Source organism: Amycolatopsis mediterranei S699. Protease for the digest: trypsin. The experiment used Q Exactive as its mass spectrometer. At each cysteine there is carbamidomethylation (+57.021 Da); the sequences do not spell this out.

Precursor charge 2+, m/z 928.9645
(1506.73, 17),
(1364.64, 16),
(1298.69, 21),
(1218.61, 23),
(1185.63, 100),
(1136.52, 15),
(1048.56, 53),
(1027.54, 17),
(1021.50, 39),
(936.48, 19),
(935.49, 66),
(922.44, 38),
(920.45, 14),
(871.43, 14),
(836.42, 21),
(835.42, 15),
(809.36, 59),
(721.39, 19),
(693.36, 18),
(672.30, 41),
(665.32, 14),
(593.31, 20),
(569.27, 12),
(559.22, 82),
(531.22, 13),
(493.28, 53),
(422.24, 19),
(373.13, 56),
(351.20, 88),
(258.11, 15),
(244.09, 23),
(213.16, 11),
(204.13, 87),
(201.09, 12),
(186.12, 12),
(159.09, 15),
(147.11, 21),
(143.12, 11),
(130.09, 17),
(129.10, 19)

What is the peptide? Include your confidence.
  DGAEWIHLVDLDAAFGK - 0.99

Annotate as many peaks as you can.
147.11 y1 +K; 204.13 y2 +G; 351.20 y3 +F; 422.24 y4 +A; 493.28 y5 +A; 721.39 y7 +LD; 836.42 y8 +D; 935.49 y9 +V; 1048.56 y10 +L; 1185.63 y11 +H; 593.31 y11²⁺; 1298.69 y12 +I; 871.43 y16²⁺; 244.09 b3 +DGA; 373.13 b4 +E; 559.22 b5 +W; 672.30 b6 +I; 809.36 b7 +H; 922.44 b8 +L; 1021.50 b9 +V; 1136.52 b10 +D; 1364.64 b12 +LD; 1506.73 b14 +AA; 129.10 y1-H2O; 130.09 y1-NH3; 186.12 y2-H2O; 920.45 precursor-NH3²⁺; 201.09 AE internal; 213.16 LV internal; 258.11 GAE internal; 159.09 Imm-W

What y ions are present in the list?
y1, y2, y3, y4, y5, y7, y8, y9, y10, y11, y12 and y16.

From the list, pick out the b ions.
b3, b4, b5, b6, b7, b8, b9, b10, b12 and b14.

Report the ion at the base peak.
You are looking at y11 at m/z 1185.63, which corresponds to the last 11 residues (HLVDLDAAFGK), charge 1+.